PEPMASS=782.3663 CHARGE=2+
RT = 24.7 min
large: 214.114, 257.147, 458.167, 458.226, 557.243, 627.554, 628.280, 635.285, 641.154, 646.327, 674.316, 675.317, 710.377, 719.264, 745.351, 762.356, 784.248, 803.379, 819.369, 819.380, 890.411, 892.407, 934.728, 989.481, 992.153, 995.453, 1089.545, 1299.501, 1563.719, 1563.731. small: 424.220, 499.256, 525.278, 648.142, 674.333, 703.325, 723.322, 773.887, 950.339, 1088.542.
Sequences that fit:
1) MTEGGVVAGEAC(+57.02)VQR, probability 0.90
Mass error: -0.0 ppm
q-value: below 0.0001
Source protein: Glyoxalase superfamily protein (CCNA_00300, A0A0H3C485)
Location: 100-114
Taxon: Caulobacter vibrioides
Precursor neutral mass: 1562.718 Da
Residues whose order the peaks leave open: M1-G5, E10-R15
Identified fragments: 458.167 b5-H2O, 557.243 b6-H2O, 674.316 b7, 745.351 b8, 762.356 y6, 819.380 y7, 890.411 y8, 989.481 y9, 1088.542 y10, 1563.719 precursor

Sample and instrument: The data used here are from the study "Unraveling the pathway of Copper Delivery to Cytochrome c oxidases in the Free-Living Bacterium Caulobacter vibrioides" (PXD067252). The biological source of the sample is Caulobacter vibrioides NA1000. Sample details: strain: NA1000; material: whole cells. Proteins were subjected to digestion with trypsin. Instrument = timsTOF Pro.